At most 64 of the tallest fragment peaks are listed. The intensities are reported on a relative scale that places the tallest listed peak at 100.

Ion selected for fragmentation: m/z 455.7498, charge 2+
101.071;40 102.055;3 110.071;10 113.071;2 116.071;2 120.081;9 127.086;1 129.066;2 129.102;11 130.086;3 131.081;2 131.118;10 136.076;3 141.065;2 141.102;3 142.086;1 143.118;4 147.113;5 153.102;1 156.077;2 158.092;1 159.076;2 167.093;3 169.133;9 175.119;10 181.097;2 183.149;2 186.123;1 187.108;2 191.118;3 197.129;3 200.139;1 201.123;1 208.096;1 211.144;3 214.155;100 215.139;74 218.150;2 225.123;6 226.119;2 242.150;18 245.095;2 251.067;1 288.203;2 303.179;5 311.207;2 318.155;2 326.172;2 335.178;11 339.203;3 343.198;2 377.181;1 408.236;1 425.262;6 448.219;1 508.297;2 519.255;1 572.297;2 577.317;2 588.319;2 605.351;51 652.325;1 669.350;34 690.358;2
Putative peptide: [Carbamidomethyl]-ALPM[Oxidation]HIR
Reliability: medium
Neutral mass: 909.485 Da
Peak annotations: 175.119 = y1, 288.203 = y2, 425.262 = y3, 572.297 = y4, 669.350 = y5, 335.178 = y5++, 129.066 = b1, 242.150 = b2, 339.203 = b3, 158.092 = y1-NH3, 408.236 = y3-NH3, 508.297 = y4-CH4SO, 605.351 = y5-CH4SO, 652.325 = y5-NH3, 303.179 = y5-CH4SO++, 101.071 = a1, 214.155 = a2, 311.207 = a3, 183.149 = int LP-CO, 211.144 = int LP, 245.095 = int PM[Oxidation], 110.071 = Imm-H

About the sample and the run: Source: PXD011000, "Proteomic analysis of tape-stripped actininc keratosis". The sample was prepared from Homo sapiens. The study evaluates tape stripping of the stratum corneum as a non-invasive way to profile the skin proteome in actinic keratosis. Tape strips from lesional and normal skin of five patients were analysed by label-free LC-MS/MS, each in two technical replicate injections. Experimental condition: material: skin stratum corneum (tape strip); clinical group: normal skin. The proteins underwent trypsin digestion. Instrument used: Q Exactive. Fragmentation used: HCD.